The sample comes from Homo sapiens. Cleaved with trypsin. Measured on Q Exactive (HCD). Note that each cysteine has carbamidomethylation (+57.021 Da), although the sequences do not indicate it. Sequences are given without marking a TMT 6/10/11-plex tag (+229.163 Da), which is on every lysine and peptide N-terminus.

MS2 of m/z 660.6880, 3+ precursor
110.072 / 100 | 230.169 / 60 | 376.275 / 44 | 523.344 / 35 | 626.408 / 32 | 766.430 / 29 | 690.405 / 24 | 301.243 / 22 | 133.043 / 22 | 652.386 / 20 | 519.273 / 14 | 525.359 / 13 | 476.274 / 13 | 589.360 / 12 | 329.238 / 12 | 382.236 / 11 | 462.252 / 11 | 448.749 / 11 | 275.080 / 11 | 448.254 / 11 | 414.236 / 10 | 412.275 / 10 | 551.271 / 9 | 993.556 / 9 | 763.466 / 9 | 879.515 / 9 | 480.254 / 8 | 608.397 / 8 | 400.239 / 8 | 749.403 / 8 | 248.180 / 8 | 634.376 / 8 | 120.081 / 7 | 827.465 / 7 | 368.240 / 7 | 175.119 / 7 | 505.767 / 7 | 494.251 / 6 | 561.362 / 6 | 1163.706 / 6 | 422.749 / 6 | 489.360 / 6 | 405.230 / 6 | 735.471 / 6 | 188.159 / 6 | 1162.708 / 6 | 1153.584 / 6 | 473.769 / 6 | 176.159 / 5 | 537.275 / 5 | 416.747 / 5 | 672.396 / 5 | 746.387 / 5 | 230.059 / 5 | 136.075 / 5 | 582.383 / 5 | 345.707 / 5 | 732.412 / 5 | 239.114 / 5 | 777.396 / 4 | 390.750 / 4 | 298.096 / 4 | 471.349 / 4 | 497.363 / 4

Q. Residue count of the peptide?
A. Length: 12 residues.

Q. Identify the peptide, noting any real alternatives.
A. VM[+15.9949]ITHCNLNEFK
Estimated probability: 0.99

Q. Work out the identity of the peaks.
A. immonium H 110.072; immonium F 120.081; immonium C(cam) 133.043; whole tag 230.169; TH internal 239.114; CN internal 275.080; HC internal 298.096; a1 301.243; b1 329.238; y1 376.275; b5-H2O++ 405.230; b2-CH4SO 412.275; b5++ 414.236; b2 476.274; b6++ 494.251; y2 523.344; b3-CH4SO 525.359; b7++ 551.271; a3 561.362; b3 589.360; b4-CH4SO 626.408; y3-H2O 634.376; y3 652.386; b4-H2O 672.396; b4 690.405; y4-NH3 749.403; b5-CH4SO 763.466; y4 766.430; b5 827.465; y5 879.515; y6 993.556; y7 1153.584

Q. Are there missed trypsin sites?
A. Missed sites: 0.